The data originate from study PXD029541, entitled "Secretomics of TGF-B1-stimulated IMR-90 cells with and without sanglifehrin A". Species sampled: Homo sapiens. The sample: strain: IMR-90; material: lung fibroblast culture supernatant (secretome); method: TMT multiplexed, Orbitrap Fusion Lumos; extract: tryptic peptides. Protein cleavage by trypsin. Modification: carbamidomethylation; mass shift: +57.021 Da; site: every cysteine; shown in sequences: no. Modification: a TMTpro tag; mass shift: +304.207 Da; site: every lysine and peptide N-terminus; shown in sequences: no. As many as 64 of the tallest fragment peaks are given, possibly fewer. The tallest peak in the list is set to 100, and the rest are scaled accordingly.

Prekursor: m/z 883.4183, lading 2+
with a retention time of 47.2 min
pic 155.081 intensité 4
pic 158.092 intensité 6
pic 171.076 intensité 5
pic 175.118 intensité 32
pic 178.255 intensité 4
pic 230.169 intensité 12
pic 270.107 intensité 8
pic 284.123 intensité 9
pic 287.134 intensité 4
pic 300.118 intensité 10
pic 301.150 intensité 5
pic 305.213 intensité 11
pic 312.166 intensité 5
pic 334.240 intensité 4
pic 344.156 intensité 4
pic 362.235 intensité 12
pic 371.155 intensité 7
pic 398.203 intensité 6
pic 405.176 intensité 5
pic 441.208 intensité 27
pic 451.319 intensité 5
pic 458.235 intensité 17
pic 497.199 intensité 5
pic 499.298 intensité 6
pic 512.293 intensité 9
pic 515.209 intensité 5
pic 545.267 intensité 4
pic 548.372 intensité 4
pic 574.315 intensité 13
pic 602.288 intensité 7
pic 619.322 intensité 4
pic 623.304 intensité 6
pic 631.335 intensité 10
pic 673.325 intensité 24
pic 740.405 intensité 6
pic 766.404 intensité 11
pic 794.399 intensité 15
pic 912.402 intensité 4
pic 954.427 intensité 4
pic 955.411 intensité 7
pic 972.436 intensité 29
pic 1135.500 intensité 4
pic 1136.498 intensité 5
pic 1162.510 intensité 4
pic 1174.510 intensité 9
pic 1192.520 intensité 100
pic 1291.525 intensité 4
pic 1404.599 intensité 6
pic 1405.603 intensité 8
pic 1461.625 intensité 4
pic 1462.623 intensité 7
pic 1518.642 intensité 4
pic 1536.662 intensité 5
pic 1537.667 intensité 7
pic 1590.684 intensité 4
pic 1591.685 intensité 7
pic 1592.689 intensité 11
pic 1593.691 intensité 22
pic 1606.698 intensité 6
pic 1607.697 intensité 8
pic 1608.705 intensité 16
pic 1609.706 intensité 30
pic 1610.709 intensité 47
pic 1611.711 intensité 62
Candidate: GPDGYP(ox)GEAGSPGER (prob. 0.70)
Neutral mass: 1764.822 Da
Assignments: [(1192.520, "y12"), (175.118, "y1"), (972.436, "y10"), (441.208, "y4-17"), (673.325, "y7"), (458.235, "y4"), (794.399, "b5"), (574.315, "b3"), (362.235, "b1"), (766.404, "a5"), (305.213, "whole tag"), (631.335, "b4"), (300.118, "int. P(ox)GE"), (1174.510, "y12-18"), (284.123, "int. PGE"), (1405.603, "y14 13C"), (270.107, "int. PDG"), (955.411, "y10-17"), (371.155, "int. P(ox)GEA"), (602.288, "y6"), (158.092, "y1-17"), (1404.599, "y14"), (515.209, "int. P(ox)GEAGS"), (1136.498, "y11 13C"), (171.076, "int. P(ox)G"), (155.081, "int. PG"), (545.267, "y5"), (1135.500, "y11"), (344.156, "y3-17"), (287.134, "y2-17"), (954.427, "y10-18"), (334.240, "a1")]